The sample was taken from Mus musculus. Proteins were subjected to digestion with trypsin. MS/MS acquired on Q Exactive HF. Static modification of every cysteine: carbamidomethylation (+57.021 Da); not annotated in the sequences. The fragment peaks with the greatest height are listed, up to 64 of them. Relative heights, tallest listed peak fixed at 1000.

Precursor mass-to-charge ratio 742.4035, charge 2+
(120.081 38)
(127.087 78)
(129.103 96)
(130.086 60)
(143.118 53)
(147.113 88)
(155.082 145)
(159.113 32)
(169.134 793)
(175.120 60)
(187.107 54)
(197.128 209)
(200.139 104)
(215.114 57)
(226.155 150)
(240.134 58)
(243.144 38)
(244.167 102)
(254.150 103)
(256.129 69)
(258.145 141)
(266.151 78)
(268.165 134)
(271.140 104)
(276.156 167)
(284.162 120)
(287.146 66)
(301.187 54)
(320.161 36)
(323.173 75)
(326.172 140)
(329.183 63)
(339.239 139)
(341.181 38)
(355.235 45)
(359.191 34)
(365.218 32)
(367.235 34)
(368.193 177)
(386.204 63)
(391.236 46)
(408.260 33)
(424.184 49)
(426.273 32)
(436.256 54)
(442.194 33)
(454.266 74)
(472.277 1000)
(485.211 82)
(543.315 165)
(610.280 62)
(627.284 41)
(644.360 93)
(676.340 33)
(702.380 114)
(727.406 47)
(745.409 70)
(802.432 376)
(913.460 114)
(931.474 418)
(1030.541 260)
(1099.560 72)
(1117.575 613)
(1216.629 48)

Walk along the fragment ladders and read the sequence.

The uncharged mass of the precursor at m/z 742.4035 (2+) is 1482.792 Da.

y series read C-terminus first; origin at water plus a proton (19.018):
y1 147.113: +128.095 = K
y2 276.156: +129.043 = E
y4 472.277: +196.121 = a gap (could be P + V, in either order)
y5 543.315: +71.038 = A
y6 644.360: +101.045 = T
y7 745.409: +101.049 = T
y8 802.432: +57.023 = G
y9 931.474: +129.042 = E
y10 1030.541: +99.067 = V
y11 1117.575: +87.034 = S
Difference between MH+ and the last y ion: 366.22 = an unread stretch

Beginning at a proton (1.007), read the b ions from the N-terminus:
b? 268.165: +267.158 = an unread stretch
b? 367.235: +99.070 = V
b? 454.266: +87.031 = S

The steps fix [267.158]VSVEGTTA[196.121]EK, where a mass stands for residues that they leave open.

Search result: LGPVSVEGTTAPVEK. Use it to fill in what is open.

267.158 = LGP (calculated 267.158)
196.121 = PV (calculated 196.121)
Whole peptide: calculated 1482.793 Da, measured 1482.792.

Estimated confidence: 0.99
Annotated peaks:
472.277,y4
169.134,int(PV-CO)
1117.575,y11
931.474,y9
802.432,y8
1030.541,y10
197.128,int(PV)
276.156,y2
543.315,y5
155.082,int(GP)
258.145,y2-H2O
326.172,int(PVE)
339.239,a4
268.165,b3
284.162,int(PVS)
913.460,y9-H2O
254.150,int(GPV)
129.103,y1-H2O
644.360,y6
147.113,y1
127.087,int(GP-CO)
266.151,int(PVS-H2O)
454.266,b5
1099.560,y11-H2O
745.409,y7
130.086,y1-NH3
187.107,int(VS)
436.256,b5-H2O
143.118,a2
727.406,y7-H2O
341.181,int(GPVS)
367.235,b4
426.273,a5
159.113,int(VS-CO)